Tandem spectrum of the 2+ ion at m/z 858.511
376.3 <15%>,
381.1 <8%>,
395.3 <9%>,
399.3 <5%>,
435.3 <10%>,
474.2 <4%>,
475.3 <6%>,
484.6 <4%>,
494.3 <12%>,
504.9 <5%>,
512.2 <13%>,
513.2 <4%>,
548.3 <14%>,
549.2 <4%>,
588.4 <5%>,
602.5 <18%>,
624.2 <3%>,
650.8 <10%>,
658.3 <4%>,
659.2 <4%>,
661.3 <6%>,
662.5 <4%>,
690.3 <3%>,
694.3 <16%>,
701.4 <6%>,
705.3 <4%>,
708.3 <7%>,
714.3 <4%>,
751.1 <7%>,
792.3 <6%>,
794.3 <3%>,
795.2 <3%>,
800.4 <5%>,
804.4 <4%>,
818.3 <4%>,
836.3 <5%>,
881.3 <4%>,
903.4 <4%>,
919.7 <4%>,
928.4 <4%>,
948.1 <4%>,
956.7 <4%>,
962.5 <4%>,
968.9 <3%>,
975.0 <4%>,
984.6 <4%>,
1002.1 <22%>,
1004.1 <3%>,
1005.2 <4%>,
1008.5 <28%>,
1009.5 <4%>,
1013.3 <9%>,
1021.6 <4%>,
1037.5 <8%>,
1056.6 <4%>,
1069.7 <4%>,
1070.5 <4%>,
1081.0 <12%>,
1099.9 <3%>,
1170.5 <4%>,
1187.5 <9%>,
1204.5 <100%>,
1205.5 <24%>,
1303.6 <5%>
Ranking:
#1 LLSVVPVPEGYSVK(tmt) - moderate, 75%
Measured neutral mass: 1715.007 Da
Fragment assignments:
376.3	y1
395.3	b4-H2O
475.3	y2
494.3	b5-H2O
512.2	b5
513.2	b5 iso1
690.3	b7-H2O
1008.5	y7
1009.5	y7 iso1
1187.5	y9-NH3
1204.5	y9
1205.5	y9 iso1
1303.6	y10

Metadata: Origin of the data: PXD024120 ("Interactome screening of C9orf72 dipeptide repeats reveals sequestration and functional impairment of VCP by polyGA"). The material is from Homo sapiens. Recorded for this sample: strain: HEK293T; material: cells; extract: streptavidin pull-down of biotinylated proteins; mixed conditions: BioID2 alone, BioID2-polyGP, -polyGA, -polyPA, -polyGR, -polyPR, pools. The digesting enzyme was trypsin. Mass spectrometer: Orbitrap Fusion Lumos. Fragmentation method: CID. MS2 resolution: low (0.5 m/z tolerance).